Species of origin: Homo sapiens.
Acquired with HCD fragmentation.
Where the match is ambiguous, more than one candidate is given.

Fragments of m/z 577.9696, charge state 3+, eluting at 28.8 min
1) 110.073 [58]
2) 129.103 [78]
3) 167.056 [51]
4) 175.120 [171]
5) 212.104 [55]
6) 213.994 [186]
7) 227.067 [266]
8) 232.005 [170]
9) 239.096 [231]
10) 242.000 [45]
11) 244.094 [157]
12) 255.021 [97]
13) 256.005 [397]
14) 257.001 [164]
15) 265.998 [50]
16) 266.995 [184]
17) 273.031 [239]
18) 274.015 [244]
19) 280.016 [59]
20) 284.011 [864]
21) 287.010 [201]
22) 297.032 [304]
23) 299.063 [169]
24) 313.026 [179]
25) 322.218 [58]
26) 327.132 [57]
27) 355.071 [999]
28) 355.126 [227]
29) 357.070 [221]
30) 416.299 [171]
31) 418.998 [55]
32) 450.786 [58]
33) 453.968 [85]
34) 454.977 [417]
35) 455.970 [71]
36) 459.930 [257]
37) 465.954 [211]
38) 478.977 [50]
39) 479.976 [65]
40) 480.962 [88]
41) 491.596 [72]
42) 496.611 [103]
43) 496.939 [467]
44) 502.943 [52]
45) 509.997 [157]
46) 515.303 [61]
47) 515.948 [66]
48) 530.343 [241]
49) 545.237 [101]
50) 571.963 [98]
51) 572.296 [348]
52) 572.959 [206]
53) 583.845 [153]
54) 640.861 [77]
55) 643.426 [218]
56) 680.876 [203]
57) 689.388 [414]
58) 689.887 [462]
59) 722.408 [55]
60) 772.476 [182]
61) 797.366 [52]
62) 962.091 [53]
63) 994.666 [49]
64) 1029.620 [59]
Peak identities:
175.120  y1 +R
416.299  y3 +KI
530.343  y4 +N
643.426  y5 +L
322.218  y5++
772.476  y6 +E
450.786  y7++ +K
1029.620  y8 +E
515.303  y8++
583.845  y9++ +H
640.861  y10++ +N
689.388  y11++ +P
459.930  y11+++
227.067  b2 +(-17.03)-QD
355.126  b3 +Q
545.237  b9++
680.876  y11-NH3++
327.132  a3
571.963  precursor-H2O+++
572.296  precursor-NH3+++
110.073  immonium H
689.887  y11++ isotope
Proposed peptides:
1) (-17.03)-QDQPNHEKELNKIR (99%)
PTMs: cyclisation to pyroglutamate on the N-terminus
Elemental formula: C73H118N24O25
Calculated mass: 1730.8700 Da
Mass error: +9.8 ppm
Protein: Deuterosome assembly protein 1 (DEUP1, Q05D60)
Position in protein: 336-349
Organism: Homo sapiens
Measured neutral mass: 1730.887 Da
Order not shown by the fragments: Q1-D2, K12-I13